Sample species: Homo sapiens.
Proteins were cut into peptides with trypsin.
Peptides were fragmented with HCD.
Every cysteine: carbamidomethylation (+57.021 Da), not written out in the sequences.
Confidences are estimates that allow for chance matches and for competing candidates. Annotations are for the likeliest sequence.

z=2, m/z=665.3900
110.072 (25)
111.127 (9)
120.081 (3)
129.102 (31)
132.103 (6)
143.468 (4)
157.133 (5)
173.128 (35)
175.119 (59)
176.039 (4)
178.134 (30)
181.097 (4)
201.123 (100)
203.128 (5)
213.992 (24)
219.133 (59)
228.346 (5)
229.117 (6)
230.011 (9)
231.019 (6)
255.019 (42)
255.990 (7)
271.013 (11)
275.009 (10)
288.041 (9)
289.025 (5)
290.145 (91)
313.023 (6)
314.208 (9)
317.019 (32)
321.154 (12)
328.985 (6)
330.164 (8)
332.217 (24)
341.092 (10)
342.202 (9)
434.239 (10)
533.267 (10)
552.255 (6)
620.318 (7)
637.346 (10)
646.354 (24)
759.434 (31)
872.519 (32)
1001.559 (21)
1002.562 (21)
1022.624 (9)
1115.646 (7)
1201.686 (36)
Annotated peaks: 175.119 y1 | 290.145 y2 | 533.267 y4 | 646.354 y5 | 759.434 y6 | 872.519 y7 | 1001.559 y8 | 1201.686 y10 | 1022.624 b9-H2O | 330.164 internal SLE | 1002.562 y8 13C
Proposed peptide: KSLEILLKDDR
Probability correct: 99%
Theoretical neutral mass: 1328.7664 Da | Protein's organism: Homo sapiens | Order not shown by the fragments: S2-L3, K8-D9